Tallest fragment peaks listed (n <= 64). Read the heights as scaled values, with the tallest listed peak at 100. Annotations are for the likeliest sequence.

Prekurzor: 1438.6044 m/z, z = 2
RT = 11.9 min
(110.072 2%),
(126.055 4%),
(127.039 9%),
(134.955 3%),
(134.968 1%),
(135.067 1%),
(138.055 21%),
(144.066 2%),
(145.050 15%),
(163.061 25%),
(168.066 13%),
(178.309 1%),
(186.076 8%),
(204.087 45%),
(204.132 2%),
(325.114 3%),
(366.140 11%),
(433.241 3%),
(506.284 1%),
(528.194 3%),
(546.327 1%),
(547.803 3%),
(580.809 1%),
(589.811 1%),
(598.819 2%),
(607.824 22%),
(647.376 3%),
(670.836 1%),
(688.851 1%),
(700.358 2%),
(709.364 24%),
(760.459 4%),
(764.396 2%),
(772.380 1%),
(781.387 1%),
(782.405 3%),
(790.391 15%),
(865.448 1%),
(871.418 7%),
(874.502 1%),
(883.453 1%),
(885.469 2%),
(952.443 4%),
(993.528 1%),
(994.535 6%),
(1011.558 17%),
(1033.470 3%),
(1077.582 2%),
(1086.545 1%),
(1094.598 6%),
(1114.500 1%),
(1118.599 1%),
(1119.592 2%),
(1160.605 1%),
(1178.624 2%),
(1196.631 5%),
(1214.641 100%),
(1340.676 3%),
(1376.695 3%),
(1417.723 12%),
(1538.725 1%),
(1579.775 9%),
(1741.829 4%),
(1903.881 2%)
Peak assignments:
* 204.132 = y2
* 433.241 = y4
* 546.327 = y5
* 647.376 = y6
* 760.459 = y7
* 874.502 = y8
* 865.448 = b8
* 138.055 = HexNAc fragment oxonium
* 144.066 = HexNAc fragment oxonium
* 168.066 = HexNAc-2H2O oxonium
* 186.076 = HexNAc-H2O oxonium
* 204.087 = HexNAc oxonium
* 366.140 = HexHexNAc oxonium
* 506.284 = Y0^2
* 528.194 = Hex2HexNAc oxonium
* 607.824 = Y1^2
* 709.364 = Y2^2
* 790.391 = Y3^2
* 871.418 = Y4^2
* 952.443 = Y5^2
* 1011.558 = Y0
* 1214.641 = Y1
* 1417.723 = Y2
* 1579.775 = Y3
* 1741.829 = Y4
* 1903.881 = Y5
* 110.072 = H immonium
First choice: HN(HexNAc2Hex9)LTITQGK
Confidence: 90%
Mods: an N-glycan of composition HexNAc2Hex9 on N2
Calculated monoisotopic mass: 2875.1851 Da
Bonds covered: 7 of 8
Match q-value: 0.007
Species: Homo sapiens
Precursor neutral mass: 2875.194 Da

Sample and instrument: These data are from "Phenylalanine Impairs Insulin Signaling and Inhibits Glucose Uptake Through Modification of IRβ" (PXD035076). Taxonomy: Homo sapiens. Sample conditions: strain: HepG2; material: cells; genotype: ectopic expression of FLAG-tagged insulin receptor; extract: anti-FLAG immunoprecipitation of insulin receptor, on-bead trypsin digest. Digestion enzyme: trypsin. Peptides were fragmented with HCD and the spectra were recorded on Orbitrap Fusion Lumos.